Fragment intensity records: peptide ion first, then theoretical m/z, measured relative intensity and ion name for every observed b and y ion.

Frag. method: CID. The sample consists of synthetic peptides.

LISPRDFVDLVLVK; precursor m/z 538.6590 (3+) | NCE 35
227.175	5	b(2)
650.885	3	y(11) 2+
686.445	3	y(6)
694.401	100	y(12) 2+
750.943	4	y(13) 2+

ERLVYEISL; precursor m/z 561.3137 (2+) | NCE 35
219.134	50	y(2)
286.151	2	b(2)
332.218	12	y(3)
395.708	2	b(6) 2+
399.235	1	b(3)
452.250	25	b(7) 2+
461.261	8	y(4)
495.766	87	b(8) 2+
498.303	19	b(4)
624.324	15	y(5)
661.367	14	b(5)
723.392	1	y(6)
790.409	27	b(6)
836.476	3	y(7)
903.493	100	b(7)
990.525	17	b(8)

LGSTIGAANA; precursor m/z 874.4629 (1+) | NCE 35
275.135	2	y(3)
359.193	3	b(4)
403.194	32	y(5)
472.277	20	b(5)
516.278	48	y(6)
529.298	10	b(6)
600.335	42	b(7)
617.325	32	y(7)
671.372	80	b(8)
704.357	18	y(8)
761.379	5	y(9)
785.415	100	b(9)

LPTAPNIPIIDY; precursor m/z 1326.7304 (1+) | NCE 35
410.192	1	y(3)
523.276	2	y(4)
594.325	22	b(6)
620.329	51	y(5)
707.409	100	b(7)
733.413	15	y(6)
804.461	5	b(8)
917.545	26	b(9)
944.509	97	y(8)
1015.546	27	y(9)
1030.630	55	b(10)
1116.594	6	y(10)
1145.656	85	b(11)
1213.646	5	y(11)

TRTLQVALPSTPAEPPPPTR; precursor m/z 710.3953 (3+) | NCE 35
235.640	1	y(4) 2+
284.166	7	y(5) 2+
332.692	35	y(6) 2+
373.219	5	y(3)
385.730	7	b(7) 2+
442.272	22	b(8) 2+
470.272	12	y(4)
472.288	2	b(4)
481.259	36	y(9) 2+
490.798	5	b(9) 2+
531.783	6	y(10) 2+
534.314	5	b(10) 2+
567.325	20	y(5)
584.838	44	b(11) 2+
600.346	2	b(5)
623.825	81	y(12) 2+
633.364	5	b(12) 2+
664.378	100	y(6)
668.883	14	b(13) 2+
680.367	18	y(13) 2+
715.886	5	y(14) 2+
733.404	35	b(14) 2+
765.420	1	y(15) 2+
770.452	21	b(7)
781.930	4	b(15) 2+
793.420	12	y(7)
864.457	6	y(8)
878.983	4	b(17) 2+
883.536	91	b(8)
885.991	7	y(17) 2+
927.510	1	b(18) 2+
936.515	4	y(18) 2+
961.510	61	y(9)
978.033	1	b(19) 2+
1062.558	5	y(10)
1067.621	2	b(10)
1149.590	2	y(11)
1168.668	22	b(11)
1246.643	22	y(12)
1336.758	1	b(13)
1465.801	13	b(14)

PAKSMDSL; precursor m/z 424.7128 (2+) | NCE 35
132.102	22	y(1)
169.097	25	b(2)
219.134	62	y(2)
297.192	19	b(3)
315.649	36	b(6) 2+
334.161	12	y(3)
359.165	77	b(7) 2+
376.186	3	y(7) 2+
384.224	19	b(4)
465.201	4	y(4)
515.265	23	b(5)
552.233	9	y(5)
630.292	84	b(6)
680.328	100	y(6)
717.324	62	b(7)
751.365	82	y(7)

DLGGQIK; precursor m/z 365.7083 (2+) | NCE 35
147.113	2	y(1)
229.118	40	b(2)
260.197	1	y(2)
286.140	2	b(3)
445.277	4	y(4)
502.298	100	y(5)
584.304	1	b(6)

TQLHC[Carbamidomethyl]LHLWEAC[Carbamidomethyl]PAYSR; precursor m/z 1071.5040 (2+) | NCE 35
343.198	2	b(3)
425.214	4	y(3)
480.257	11	b(4)
496.251	4	y(4)
593.304	72	y(5)
595.300	3	b(9) 2+
626.793	2	y(10) 2+
640.287	9	b(5)
659.822	4	b(10) 2+
695.340	6	b(11) 2+
753.335	55	y(6)
824.372	62	y(7)
831.879	8	y(13) 2+
859.401	2	b(14) 2+
890.430	39	b(7)
900.409	58	y(14) 2+
940.932	4	b(15) 2+
953.415	49	y(8)
956.951	19	y(15) 2+
984.448	4	b(16) 2+
1003.514	60	b(8)
1139.494	91	y(9)
1189.594	37	b(9)
1252.578	55	y(10)
1318.636	18	b(10)
1389.637	100	y(11)
1502.721	29	y(12)
1549.704	21	b(12)
1662.752	33	y(13)
1717.794	2	b(14)
1799.810	1	y(14)
1880.857	5	b(15)

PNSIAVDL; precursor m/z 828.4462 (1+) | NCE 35
299.135	12	b(3)
412.219	12	b(4)
483.256	27	b(5)
530.318	4	y(5)
582.325	98	b(6)
617.350	4	y(6)
697.352	100	b(7)

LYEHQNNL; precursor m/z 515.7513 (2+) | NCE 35
246.145	4	y(2)
277.155	8	b(2)
360.188	3	y(3)
393.182	3	b(6) 2+
406.197	3	b(3)
450.204	100	b(7) 2+
459.209	6	y(7) 2+
488.246	6	y(4)
543.256	4	b(4)
625.305	5	y(5)
671.315	5	b(5)
754.348	16	y(6)
785.358	12	b(6)
899.401	11	b(7)
917.411	4	y(7)

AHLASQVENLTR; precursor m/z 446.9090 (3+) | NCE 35
175.119	10	y(1)
209.103	2	b(2)
240.632	1	b(5) 2+
252.150	4	y(4) 2+
276.167	37	y(2)
304.661	24	b(6) 2+
316.672	13	y(5) 2+
322.187	8	b(3)
354.195	86	b(7) 2+
366.206	15	y(6) 2+
389.251	18	y(3)
393.224	6	b(4)
418.717	100	b(8) 2+
430.235	11	y(7) 2+
473.751	2	y(8) 2+
475.738	22	b(9) 2+
480.257	5	b(5)
503.294	80	y(4)
509.270	3	y(9) 2+
532.280	25	b(10) 2+
565.812	3	y(10) 2+
582.804	13	b(11) 2+
608.315	49	b(6)
632.336	72	y(5)
634.341	4	y(11) 2+
707.383	23	b(7)
731.405	16	y(6)
836.426	4	b(8)